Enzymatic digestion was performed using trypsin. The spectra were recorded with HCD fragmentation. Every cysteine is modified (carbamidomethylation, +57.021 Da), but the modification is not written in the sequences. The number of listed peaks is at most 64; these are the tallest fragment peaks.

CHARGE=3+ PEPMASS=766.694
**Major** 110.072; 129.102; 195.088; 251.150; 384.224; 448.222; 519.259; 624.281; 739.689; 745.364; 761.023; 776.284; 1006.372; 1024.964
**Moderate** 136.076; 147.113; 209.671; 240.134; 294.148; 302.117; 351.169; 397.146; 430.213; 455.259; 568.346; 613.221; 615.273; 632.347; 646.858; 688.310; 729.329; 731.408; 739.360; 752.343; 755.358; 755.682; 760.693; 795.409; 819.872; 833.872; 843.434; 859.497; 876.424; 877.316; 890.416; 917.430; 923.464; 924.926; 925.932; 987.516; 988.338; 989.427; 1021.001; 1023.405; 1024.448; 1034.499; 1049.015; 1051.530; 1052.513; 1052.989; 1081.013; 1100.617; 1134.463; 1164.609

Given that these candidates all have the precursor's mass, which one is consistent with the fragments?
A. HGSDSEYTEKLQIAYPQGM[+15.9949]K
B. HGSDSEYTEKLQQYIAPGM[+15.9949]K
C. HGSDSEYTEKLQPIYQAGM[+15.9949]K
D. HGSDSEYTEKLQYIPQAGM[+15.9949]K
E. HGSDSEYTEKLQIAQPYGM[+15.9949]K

B
Count the b and y ions that match: 19 for A, 25 for B, 19 for C, 19 for D and 19 for E.

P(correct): 0.99
Matched peaks:
110.072 immonium H
129.102 y(1)-H2O
136.076 immonium Y
147.113 y(1)
195.088 b(2)
294.148 y(2)
302.117 int(PGM[+15.9949])
351.169 y(3)
384.224 y(4)-CH4SO
397.146 b(4)
430.213 y(4)-H2O
448.222 y(4)
455.259 y(5)-CH4SO
519.259 y(5)
568.346 y(6)-CH4SO
613.221 b(6)
615.273 b(11)-H2O^2+
624.281 b(11)^2+
632.347 y(6)
646.858 y(11)^2+
688.310 b(12)^2+
731.408 y(7)-CH4SO
745.364 p-CH4SO^3+
752.343 b(13)^2+
760.693 p-H2O^3+
761.023 p-NH3^3+
776.284 b(7)
795.409 y(7)
833.872 b(14)^2+
843.434 y(14)^2+
890.416 b(15)^2+
923.464 y(8)
925.932 b(16)^2+
1006.372 b(9)
1034.499 y(9)-NH3
1049.015 y(19)-CH4SO^2+
1051.530 y(9)
1081.013 y(19)^2+
1100.617 y(10)-CH4SO
1134.463 b(10)
1164.609 y(10)